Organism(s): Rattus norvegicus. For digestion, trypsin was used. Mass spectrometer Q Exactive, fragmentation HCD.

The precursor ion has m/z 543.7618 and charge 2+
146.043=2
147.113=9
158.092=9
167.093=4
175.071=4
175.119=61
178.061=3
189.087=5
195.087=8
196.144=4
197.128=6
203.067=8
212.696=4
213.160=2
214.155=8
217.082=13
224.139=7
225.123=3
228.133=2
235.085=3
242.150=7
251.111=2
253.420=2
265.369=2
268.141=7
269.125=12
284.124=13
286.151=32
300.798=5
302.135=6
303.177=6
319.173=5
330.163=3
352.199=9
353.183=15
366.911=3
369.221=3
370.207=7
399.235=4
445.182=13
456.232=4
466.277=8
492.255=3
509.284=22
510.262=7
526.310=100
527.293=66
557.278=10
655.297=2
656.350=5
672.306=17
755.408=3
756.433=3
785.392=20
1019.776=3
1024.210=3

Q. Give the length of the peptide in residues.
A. It has 10 residues.

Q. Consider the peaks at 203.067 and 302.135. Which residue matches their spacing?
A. The observed gap, 99.068, agrees with the residue mass of valine (V), 99.068.

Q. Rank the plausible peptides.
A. DSVLDTHGSR (99%)

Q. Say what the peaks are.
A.
- y1, 175.119
- y3, 319.173
- y4, 456.232
- y5, 557.278
- y6, 672.306
- y7, 785.392
- b2, 203.067
- b3, 302.135
- y1-NH3, 158.092
- b3-H2O, 284.124
- a2, 175.071

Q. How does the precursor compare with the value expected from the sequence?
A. Since the calculated m/z is 543.7624, the error works out to -1.0 ppm.